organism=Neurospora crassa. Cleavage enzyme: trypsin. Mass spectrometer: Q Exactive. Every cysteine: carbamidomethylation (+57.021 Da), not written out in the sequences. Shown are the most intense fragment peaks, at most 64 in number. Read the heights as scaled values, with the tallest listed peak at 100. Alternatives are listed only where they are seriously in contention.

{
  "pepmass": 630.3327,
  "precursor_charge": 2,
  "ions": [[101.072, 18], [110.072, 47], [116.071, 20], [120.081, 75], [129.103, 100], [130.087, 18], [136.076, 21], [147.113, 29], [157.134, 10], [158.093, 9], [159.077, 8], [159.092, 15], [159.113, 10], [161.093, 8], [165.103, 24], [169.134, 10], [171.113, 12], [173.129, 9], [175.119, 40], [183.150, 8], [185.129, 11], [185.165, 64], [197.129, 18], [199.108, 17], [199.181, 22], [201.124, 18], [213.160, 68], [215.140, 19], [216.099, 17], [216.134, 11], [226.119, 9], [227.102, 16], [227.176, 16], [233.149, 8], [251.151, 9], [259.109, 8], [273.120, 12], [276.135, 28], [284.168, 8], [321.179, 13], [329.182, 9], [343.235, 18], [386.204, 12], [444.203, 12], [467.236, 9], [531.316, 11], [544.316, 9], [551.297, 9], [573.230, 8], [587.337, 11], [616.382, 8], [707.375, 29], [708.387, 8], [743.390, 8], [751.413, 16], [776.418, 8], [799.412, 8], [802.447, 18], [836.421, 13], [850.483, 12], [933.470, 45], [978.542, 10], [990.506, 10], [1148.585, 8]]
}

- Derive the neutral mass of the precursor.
  From (m/z − 1.00728) × 2 we get 1258.651 Da.

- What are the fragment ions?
  Q immonium 101.072, H immonium 110.072, F immonium 120.081, y1-H2O 129.103, y1-NH3 130.087, y1 147.113, b2-NH3 259.109, b2 276.135, y3 444.203, y6 743.390

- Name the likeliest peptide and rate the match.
  FQLQSIVCHK - 0.98

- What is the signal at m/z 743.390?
  m/z 743.390: y6, the last 6 residues (SIVCHK), charge 1+.

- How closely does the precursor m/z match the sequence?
  With a calculated m/z of 630.3319, the error comes to +1.3 ppm.

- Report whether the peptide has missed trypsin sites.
  Zero missed sites.

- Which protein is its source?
  Ubiquitin carboxyl-terminal hydrolase (NCU05777, Q7S5R6), residues 726 to 735.